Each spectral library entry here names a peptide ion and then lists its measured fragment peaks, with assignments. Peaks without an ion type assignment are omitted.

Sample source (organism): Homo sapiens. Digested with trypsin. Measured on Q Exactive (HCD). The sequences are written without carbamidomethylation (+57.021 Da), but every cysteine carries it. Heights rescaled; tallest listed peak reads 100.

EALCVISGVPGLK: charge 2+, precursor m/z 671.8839
* 102.056 ... 26 a(1)
* 129.104 ... 100 y(1)-H2O
* 130.088 ... 29 y(1)-NH3
* 133.044 ... 40 Imm-C(cam)
* 147.115 ... 65 y(1)
* 201.090 ... 35 b(2)
* 260.200 ... 22 y(2)
* 414.279 ... 100 y(4)
* 657.398 ... 49 y(7)
* 770.490 ... 49 y(8)
* 869.552 ... 39 y(9)
* 1029.573 ... 40 y(10)
Confidence: firm, 99%

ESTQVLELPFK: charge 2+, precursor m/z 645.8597
* 101.072 ... 22 Imm-Q
* 102.056 ... 25 a(1)
* 120.082 ... 80 Imm-F
* 129.104 ... 41 y(1)-H2O
* 147.114 ... 35 y(1)
* 199.072 ... 21 b(2)-H2O
* 294.182 ... 25 y(2)
* 329.186 ... 87 int. TQV
* 391.240 ... 100 y(3)
* 428.182 ... 21 b(4)-H2O
* 504.322 ... 30 y(4)
* 633.363 ... 26 y(5)
* 746.449 ... 68 y(6)
* 845.519 ... 50 y(7)
Confidence: firm, 99%

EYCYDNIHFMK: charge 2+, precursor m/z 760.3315
* 110.073 ... 83 Imm-H
* 120.082 ... 46 Imm-F
* 129.104 ... 69 y(1)-H2O
* 133.044 ... 100 Imm-C(cam)
* 136.077 ... 79 Imm-Y
* 147.115 ... 49 y(1)
* 265.121 ... 73 a(2)
* 435.137 ... 36 b(3)-H2O
* 562.287 ... 44 y(4)
* 614.276 ... 27 y(9)^2
* 1067.513 ... 47 y(8)
* 1227.545 ... 31 y(9)
Confidence: firm, 99%